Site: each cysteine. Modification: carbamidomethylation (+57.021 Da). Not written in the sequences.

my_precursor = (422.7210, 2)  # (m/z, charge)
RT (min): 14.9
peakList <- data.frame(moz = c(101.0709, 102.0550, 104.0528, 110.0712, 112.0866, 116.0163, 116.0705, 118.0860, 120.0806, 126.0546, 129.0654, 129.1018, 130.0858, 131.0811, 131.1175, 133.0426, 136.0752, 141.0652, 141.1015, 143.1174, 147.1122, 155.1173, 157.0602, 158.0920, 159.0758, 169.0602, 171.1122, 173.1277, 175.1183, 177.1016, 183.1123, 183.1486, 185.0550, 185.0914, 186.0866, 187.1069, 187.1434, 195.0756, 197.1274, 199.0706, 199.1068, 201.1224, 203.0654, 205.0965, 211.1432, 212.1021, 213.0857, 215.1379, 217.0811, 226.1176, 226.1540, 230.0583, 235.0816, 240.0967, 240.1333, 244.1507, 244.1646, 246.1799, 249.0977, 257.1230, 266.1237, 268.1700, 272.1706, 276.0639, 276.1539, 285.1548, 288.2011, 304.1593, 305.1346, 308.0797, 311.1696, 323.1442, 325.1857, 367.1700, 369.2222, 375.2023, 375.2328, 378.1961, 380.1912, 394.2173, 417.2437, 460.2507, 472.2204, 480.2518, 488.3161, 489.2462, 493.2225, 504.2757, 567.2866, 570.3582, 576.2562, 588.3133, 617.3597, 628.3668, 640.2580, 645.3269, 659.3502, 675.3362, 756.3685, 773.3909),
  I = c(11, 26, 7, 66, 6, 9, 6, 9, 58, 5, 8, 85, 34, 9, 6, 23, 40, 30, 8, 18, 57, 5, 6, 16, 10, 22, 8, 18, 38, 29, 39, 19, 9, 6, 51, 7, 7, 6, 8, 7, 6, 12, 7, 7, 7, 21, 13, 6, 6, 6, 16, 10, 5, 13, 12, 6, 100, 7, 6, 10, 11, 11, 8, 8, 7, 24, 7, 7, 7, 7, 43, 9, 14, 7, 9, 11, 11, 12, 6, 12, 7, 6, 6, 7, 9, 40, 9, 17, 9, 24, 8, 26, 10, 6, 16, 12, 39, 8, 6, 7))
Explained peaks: 104.0528 [immonium M], 129.1018 [y1-18], 130.0858 [y1-17], 147.1122 [y1], 158.0920 [a2], 169.0602 [b2-17], 186.0866 [b2], 226.1540 [y2-18], 240.0967 [b3-17], 244.1646 [y2], 257.1230 [b3], 285.1548 [internal NAV], 375.2023 [y3], 472.2204 [y4-17], 489.2462 [y4], 588.3133 [y5], 659.3502 [y6], 756.3685 [y7-17], 773.3909 [y7]
Putative peptide: ANAVNMPK (confident, 99%)
Modified residues: none
Formula: C35H61N11O11S
Calculated mass: 843.4273 Da
Mass error: +0.2 ppm
Explained intensity: 35%
Backbone bonds with an ion: 7 of 7
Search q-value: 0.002
Neutral mass: 843.427 Da
Cleavage: one end was not made by the enzyme
Order taken from the database: none

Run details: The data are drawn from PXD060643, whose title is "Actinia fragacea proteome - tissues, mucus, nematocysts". Sampled organism(s): Actinia fragacea. Experimental condition: extract: SDT buffer protein extract, trypsin digest. Cleaved with trypsin. The instrument in this experiment was Q Exactive HF.